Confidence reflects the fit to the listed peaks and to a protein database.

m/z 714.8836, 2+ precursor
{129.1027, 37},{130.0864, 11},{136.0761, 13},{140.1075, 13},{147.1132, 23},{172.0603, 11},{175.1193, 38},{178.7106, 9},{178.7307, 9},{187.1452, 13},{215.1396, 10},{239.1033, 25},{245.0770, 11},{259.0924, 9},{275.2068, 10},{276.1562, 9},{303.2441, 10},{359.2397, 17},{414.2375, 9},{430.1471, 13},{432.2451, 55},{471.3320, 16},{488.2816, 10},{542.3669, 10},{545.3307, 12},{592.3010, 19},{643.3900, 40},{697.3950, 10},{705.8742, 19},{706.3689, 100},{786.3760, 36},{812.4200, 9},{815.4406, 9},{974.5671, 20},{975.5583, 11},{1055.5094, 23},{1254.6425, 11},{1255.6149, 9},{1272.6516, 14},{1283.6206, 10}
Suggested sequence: REKAEGDVAALNR (confidence 0.90)
Formula: C58H101N21O21
Monoisotopic mass: 1427.7481 Da
Mass error: +3.2 ppm
Backbone bonds with an ion: 4 of 12
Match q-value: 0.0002
Organism: Homo sapiens
Observed mass: 1427.753 Da
Residues the ladder does not order: E2-E5, G6-D7, V8-N12
Interpreted peaks: 175.1193 [y1] | 643.3900 [y6] | 705.8742 [p-H2O++] | 706.3689 [p-NH3++] | 786.3760 [b7] | 815.4406 [y8] | 1254.6425 [b12] | 1272.6516 [y12]

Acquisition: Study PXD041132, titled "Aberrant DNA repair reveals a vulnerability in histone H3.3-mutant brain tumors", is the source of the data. The sample analysed here came from Homo sapiens. Recorded for this sample: strain: U2OS; material: cells (histone gel bands from total extract). Enzyme used for proteolysis: trypsin. Spectra from Q Exactive HF, fragmentation method HCD.